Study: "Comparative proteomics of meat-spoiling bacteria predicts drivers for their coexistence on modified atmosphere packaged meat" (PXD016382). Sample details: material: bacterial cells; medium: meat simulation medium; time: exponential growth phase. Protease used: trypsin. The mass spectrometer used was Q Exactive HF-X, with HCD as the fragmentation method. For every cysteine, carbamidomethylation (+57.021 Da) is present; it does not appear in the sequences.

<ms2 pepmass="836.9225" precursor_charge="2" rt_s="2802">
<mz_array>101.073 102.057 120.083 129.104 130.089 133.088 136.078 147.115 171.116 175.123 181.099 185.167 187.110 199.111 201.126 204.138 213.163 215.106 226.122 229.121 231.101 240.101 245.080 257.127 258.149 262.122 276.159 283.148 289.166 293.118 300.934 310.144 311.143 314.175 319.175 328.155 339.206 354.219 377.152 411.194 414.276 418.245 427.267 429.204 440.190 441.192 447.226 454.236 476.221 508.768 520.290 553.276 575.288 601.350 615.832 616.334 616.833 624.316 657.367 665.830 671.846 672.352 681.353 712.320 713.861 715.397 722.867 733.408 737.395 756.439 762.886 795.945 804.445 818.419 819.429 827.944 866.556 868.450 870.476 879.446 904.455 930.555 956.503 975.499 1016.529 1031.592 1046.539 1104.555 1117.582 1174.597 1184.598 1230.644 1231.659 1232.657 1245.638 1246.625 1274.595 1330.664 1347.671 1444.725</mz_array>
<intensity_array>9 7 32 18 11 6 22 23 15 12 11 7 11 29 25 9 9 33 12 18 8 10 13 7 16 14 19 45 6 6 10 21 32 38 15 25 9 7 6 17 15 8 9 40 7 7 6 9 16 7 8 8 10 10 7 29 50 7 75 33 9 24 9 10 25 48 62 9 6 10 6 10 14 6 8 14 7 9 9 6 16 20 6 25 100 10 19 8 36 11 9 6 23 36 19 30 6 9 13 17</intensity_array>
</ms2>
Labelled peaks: 175.123 (y1), 319.175 (y3), 418.245 (y4), 733.408 (y6), 804.445 (y7), 1016.529 (y9), 508.768 (y9(2+)), 1117.582 (y10), 1246.625 (y11), 1347.671 (y12), 1444.725 (y13), 722.867 (y13(2+)), 229.121 (b2), 715.397 (y6-18), 665.830 (y12-17(2+)), 713.861 (y13-18(2+)), 201.126 (a2), 310.144 (EPT-18 internal), 328.155 (EPT internal), 429.204 (PTET internal), 102.057 (immonium E)
Call: VEPTETPDAW(ox)IVSGR
Confidence: 0.75
Observed mass: 1671.830 Da